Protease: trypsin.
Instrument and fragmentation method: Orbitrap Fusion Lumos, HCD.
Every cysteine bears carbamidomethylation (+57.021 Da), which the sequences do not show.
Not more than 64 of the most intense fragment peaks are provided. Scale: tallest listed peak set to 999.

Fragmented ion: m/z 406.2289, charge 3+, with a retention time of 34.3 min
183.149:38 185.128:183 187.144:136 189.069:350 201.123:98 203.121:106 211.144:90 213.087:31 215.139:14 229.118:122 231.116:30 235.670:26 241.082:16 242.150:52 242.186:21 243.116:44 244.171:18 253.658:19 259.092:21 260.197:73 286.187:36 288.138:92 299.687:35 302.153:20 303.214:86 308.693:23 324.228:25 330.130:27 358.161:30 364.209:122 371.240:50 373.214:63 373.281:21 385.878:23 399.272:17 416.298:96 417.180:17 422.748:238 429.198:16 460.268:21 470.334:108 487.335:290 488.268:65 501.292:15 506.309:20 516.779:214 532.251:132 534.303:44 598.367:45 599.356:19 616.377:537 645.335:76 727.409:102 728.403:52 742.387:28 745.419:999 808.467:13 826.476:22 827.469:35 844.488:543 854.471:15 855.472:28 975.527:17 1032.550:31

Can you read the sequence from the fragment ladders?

The precursor ion at m/z 406.2289 carries charge 3+, so its neutral mass is 1215.665 Da.

Stepping through the y ions from the C-terminus, beginning from water plus a proton (19.018):
y2 303.214: +284.196 = a gap, perhaps K + R
y3 416.298: +113.084 = L/I
y4 487.335: +71.037 = A
y5 616.377: +129.042 = E
y6 745.419: +129.042 = E
y7 844.488: +99.069 = V
y8 975.527: +131.039 = M
y9 1032.550: +57.023 = G
Final y -> MH+: 184.12 = a gap, perhaps A + L/I

Beginning at a proton (1.007), read the b ions from the N-terminus:
b2 185.128: +184.121 = a gap, perhaps A + L/I
b3 242.150: +57.022 = G

Reading, N- to C-terminus: <184.121>GMVEEAL<284.196> (unresolved stretches are given as masses). Read L as L or I.

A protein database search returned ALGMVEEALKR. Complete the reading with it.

184.121 Da is AL, whose residues add up to 184.121.
284.196 Da is KR, whose residues add up to 284.196.
The peptide's calculated mass is 1215.665 Da.

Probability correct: 99%
Interpreted peaks: 745.419 y6, 844.488 y7, 616.377 y5, 189.069 internal-GM, 487.335 y4, 422.748 y7 2+, 516.779 y9 2+, 185.128 b2, 229.118 internal-VE, 364.209 y6-H2O 2+, 203.121 internal-MV-CO, 727.409 y6-H2O, 201.123 internal-VE-CO, 416.298 y3, 288.138 internal-GMV, 303.214 y2, 488.268 y8 2+, 373.214 y6 2+, 242.150 b3, 598.367 y5-H2O, 286.187 y2-NH3, 299.687 y5-H2O 2+, 827.469 y7-NH3, 1032.550 y9, 358.161 internal-VEE, 231.116 internal-MV, 330.130 internal-EEA, 308.693 y5 2+, 826.476 y7-H2O, 259.092 internal-EE, 242.186 internal-LK, 302.153 internal-LGM, 599.356 y5-NH3, 244.171 y4 2+, 399.272 y3-NH3, 975.527 y8, 417.180 internal-GMVE, 429.198 internal-VEEA, 241.082 internal-EE-H2O